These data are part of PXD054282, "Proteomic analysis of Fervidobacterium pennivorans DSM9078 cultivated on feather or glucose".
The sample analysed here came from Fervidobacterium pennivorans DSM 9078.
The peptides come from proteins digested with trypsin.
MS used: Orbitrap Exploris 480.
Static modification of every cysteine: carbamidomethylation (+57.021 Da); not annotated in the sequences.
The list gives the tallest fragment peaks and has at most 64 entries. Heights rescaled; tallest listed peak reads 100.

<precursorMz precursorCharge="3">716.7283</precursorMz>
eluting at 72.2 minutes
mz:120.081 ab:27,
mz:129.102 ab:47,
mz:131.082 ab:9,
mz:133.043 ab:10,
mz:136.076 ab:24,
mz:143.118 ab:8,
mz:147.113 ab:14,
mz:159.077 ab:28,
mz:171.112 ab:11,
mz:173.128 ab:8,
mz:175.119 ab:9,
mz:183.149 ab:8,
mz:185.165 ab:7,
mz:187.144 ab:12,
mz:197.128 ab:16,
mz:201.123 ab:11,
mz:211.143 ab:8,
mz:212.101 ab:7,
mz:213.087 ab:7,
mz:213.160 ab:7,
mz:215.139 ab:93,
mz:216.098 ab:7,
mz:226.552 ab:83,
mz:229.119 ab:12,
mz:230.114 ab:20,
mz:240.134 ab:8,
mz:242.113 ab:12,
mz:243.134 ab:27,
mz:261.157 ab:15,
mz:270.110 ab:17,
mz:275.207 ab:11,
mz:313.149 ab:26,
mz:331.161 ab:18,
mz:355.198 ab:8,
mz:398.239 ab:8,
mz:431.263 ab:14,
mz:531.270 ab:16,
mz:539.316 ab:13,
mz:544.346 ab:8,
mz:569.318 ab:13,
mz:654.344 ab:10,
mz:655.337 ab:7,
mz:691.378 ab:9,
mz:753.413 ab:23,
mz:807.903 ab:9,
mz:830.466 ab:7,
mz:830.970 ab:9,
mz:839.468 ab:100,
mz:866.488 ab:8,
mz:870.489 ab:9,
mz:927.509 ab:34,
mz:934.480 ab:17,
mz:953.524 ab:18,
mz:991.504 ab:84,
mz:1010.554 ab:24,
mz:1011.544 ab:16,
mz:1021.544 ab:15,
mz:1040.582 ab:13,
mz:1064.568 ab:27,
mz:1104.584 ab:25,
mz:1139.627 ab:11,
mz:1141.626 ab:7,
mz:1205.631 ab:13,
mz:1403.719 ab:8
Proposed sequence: EIIDPRPFAVGSIVDTYKK (very high, 99%)
Mods: none | Calculated monoisotopic mass: 2147.1627 Da | Error: +0.2 ppm | Explained intensity: 41% | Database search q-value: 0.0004 | Organism: Fervidobacterium pennivorans | Measured neutral mass: 2147.163 Da | Residues the ladder does not order: E1-I2, I3-D4, P5-V10, T16-Y17
Assigned peaks: 120.081 = imm F, 129.102 = y1-H2O+, 136.076 = imm Y, 147.113 = y1+, 215.139 = a2+, 243.134 = b2+, 261.157 = y4-H2O++, 275.207 = y2+, 539.316 = y4+, 569.318 = internal PRPFA, 654.344 = y5+, 753.413 = y6+, 830.466 = y15-H2O++, 830.970 = y15-H2O++ isotope, 839.468 = y15++, 866.488 = y7+, 953.524 = y8+, 1010.554 = y9+, 1021.544 = b9-H2O+